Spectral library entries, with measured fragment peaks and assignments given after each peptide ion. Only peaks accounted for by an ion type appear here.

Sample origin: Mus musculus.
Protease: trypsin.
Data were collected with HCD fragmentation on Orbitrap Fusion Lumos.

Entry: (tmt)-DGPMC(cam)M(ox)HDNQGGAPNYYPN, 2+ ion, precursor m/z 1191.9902
212.103:1.000 = y2-H2O+
230.113:0.823 = y2+
345.197:0.518 = b1+
375.167:0.821 = y3-H2O+
393.177:0.210 = y3+
630.312:0.351 = b4+
652.258:0.273 = b9++
716.286:0.179 = b10++
744.797:0.241 = b11++
762.348:0.280 = a5+
764.795:0.256 = b12-NH3++
773.309:0.588 = b12++
790.343:0.502 = b5+
808.827:0.515 = b13++
873.380:0.473 = b6-CH4SO+
937.379:0.187 = b6+
1010.440:0.270 = b7-CH4SO+
1125.466:0.717 = b8-CH4SO+
1189.465:0.193 = b8+
1239.509:0.222 = b9-CH4SO+
1367.568:0.237 = b10-CH4SO+
1481.611:0.415 = b12-CH4SO+
1552.649:0.398 = b13-CH4SO+
Match confidence: 0.99

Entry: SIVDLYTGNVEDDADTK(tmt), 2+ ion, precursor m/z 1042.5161
136.076:0.139 = immonium Y
173.128:0.625 = a2+
201.123:0.516 = b2+
215.102:0.115 = internal VD
229.118:0.094 = internal DL
230.170:0.374 = cleaved tag
265.118:0.074 = internal YT
273.119:0.056 = internal TGN
282.181:0.057 = b3-H2O+
300.191:0.080 = b3+
328.186:0.171 = internal IVD
376.276:0.386 = y1+
397.208:0.183 = b4-H2O+
415.219:0.266 = b4+
477.323:1.000 = y2+
500.309:0.063 = a5+
510.291:0.055 = b5-H2O+
528.303:0.056 = b5+
592.351:0.231 = y3+
663.388:0.595 = y4+
778.414:0.347 = y5+
893.442:0.351 = y6+
1004.474:0.169 = y7-H2O+
1022.484:0.689 = y7+
1121.553:0.286 = y8+
1235.595:0.137 = y9+
1274.612:0.063 = y10-H2O+
1292.617:0.534 = y10+
1375.652:0.071 = y11-H2O+
1376.638:0.071 = y11-NH3+
1393.664:0.441 = y11+
1556.728:0.210 = y12+
Match confidence: 0.99